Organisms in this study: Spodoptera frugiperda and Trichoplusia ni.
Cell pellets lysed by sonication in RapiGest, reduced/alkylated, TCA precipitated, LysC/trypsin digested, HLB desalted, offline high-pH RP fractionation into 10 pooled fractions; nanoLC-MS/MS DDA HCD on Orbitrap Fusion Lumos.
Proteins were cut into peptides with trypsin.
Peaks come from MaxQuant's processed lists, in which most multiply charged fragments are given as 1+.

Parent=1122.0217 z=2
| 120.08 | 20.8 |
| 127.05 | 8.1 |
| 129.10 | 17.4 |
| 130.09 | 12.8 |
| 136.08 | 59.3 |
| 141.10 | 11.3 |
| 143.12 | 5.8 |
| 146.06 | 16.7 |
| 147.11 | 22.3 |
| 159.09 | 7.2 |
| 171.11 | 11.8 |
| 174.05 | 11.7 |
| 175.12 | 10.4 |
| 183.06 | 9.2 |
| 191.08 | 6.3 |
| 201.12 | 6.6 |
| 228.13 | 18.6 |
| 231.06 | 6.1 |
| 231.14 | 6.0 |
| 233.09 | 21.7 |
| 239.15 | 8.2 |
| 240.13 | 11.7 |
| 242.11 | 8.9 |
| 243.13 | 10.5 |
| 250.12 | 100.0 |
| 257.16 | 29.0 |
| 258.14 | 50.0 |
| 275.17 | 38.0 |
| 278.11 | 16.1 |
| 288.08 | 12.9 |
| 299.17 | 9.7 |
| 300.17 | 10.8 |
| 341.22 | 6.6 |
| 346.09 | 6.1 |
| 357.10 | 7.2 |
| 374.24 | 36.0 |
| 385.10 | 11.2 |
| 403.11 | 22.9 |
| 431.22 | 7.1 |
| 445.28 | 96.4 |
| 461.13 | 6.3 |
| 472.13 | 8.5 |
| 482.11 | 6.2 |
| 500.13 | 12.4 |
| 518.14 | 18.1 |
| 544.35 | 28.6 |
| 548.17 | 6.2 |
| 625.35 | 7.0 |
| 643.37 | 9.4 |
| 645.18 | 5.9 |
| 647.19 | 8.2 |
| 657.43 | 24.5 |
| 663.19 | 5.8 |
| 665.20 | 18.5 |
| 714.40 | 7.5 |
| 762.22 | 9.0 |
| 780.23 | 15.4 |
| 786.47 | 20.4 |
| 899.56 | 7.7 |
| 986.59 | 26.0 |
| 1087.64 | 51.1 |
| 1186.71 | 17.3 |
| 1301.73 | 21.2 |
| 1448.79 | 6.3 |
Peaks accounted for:
147.11  y1 +K
275.17  y2 +Q
374.24  y3 +V
445.28  y4 +A
544.35  y5 +V
657.43  y6 +L
786.47  y7 +E
899.56  y8 +L
986.59  y9 +S
1087.64  y10 +T
1186.71  y11 +V
1301.73  y12 +D
1448.79  y13 +F
278.11  b2 +NY
129.10  y1-H2O
130.09  y1-NH3
257.16  y2-H2O
258.14  y2-NH3
548.17  b5-NH3
663.19  b6-NH3
250.12  a2
143.12  int. VA-CO
171.11  int. VA
201.12  int. VT
228.13  int. VQ
231.06  int. DD
243.13  int. LE
288.08  int. N[+0.9840]GD
299.17  int. AVQ
403.11  int. N[+0.9840]GDD
431.22  int. TSLE
120.08  imm(F)
136.08  imm(Y)
Leading candidate: NYN[+0.9840]GDDDFDVTSLELVAVQK
Assignment confidence: 95%
Modifications: deamidation on N3
Calculated monoisotopic mass: 2242.0277 Da
Precursor mass error: +0.5 ppm
Matched intensity: 73%